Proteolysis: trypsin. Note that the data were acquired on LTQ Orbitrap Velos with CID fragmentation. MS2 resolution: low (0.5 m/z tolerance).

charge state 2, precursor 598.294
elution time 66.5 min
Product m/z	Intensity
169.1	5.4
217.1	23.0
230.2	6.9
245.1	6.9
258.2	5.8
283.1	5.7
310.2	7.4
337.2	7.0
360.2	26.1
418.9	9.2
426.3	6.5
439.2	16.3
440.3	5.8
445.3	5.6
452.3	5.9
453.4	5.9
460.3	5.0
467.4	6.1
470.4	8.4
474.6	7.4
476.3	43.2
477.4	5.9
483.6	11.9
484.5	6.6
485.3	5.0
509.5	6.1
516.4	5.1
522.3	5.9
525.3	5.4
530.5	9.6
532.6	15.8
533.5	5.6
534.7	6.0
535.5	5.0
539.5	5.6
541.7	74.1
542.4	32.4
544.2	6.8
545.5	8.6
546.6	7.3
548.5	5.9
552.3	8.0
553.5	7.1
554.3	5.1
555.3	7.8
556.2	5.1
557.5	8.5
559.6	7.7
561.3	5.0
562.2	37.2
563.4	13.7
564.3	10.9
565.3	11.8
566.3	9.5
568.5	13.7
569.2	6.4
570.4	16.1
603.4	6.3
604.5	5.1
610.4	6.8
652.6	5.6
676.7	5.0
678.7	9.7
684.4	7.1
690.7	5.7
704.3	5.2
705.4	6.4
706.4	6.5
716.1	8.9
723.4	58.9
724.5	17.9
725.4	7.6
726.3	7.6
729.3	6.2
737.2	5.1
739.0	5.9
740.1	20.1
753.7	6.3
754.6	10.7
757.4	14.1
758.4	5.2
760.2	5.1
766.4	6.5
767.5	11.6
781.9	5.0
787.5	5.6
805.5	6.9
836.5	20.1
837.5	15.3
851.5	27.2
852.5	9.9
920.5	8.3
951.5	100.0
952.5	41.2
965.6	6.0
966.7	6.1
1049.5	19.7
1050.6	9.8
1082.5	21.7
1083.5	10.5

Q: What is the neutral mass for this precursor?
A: Computed: 1194.573 Da. Method: (m/z − 1.00728) × 2.

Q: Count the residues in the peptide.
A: Residues: 9.

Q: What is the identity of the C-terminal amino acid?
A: K, lysine.

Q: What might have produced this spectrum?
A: IMDLHFYEK
ID confidence: very strong

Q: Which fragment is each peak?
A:
m/z 951.5: y7
m/z 541.7: y8^2
m/z 723.4: y5
m/z 476.3: y7^2
m/z 952.5: y7 iso1
m/z 360.2: b3
m/z 217.1: a2
m/z 1082.5: y8
m/z 836.5: y6
m/z 1049.5: b8
m/z 724.5: y5 iso1
m/z 439.2: y3
m/z 757.4: b6
m/z 1083.5: y8 iso1
m/z 1050.6: b8 iso1
m/z 418.9: y6^2
m/z 920.5: b7
m/z 245.1: b2
m/z 610.4: b5
m/z 706.4: y5-NH3
m/z 705.4: y5-H2O
m/z 569.2: y4-NH3
m/z 440.3: y3 iso1
m/z 258.2: y2-H2O
m/z 445.3: a4
m/z 758.4: b6 iso1

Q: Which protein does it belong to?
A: Uncharacterized protein (mhp173, Q601M9, Mesomycoplasma hyopneumoniae), residues 128 to 136.